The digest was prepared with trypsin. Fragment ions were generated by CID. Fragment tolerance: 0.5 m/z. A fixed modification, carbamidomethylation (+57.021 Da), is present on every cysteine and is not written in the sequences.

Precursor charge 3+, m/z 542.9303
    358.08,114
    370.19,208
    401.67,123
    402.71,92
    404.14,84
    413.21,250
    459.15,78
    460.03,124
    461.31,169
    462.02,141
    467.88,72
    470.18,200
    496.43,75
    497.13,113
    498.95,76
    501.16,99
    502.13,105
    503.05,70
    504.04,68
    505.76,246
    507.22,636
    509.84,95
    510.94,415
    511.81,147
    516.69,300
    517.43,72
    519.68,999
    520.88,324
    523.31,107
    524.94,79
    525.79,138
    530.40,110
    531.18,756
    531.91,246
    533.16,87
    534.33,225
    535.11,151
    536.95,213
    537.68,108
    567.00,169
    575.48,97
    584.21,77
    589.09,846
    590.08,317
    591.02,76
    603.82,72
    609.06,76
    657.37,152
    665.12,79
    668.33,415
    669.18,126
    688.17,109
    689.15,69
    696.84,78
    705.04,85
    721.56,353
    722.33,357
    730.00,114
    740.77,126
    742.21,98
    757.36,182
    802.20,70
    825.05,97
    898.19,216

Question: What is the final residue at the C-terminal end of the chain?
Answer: Lysine, K.

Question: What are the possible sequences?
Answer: VHGWETDNVEEIAK [99%]

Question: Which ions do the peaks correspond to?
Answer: b9++ at 519.68, y5 at 589.09, b9-H2O++ at 510.94, y5 M+1 at 590.08, b7++ at 413.21, b8++ at 470.18, b13++ at 740.77, y7++ at 401.67, y9++ at 509.84, y8++ at 459.15, b10++ at 584.21

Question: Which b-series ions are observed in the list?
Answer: b7, b8, b9, b10 and b13.

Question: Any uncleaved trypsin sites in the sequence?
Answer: None.

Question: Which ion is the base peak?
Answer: Assignment for m/z 519.68: b9++, i.e. the first 9 residues (VHGWETDNV), charge 2+.

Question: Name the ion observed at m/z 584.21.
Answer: m/z 584.21 represents b10++, namely the first 10 residues (VHGWETDNVE), charge 2+.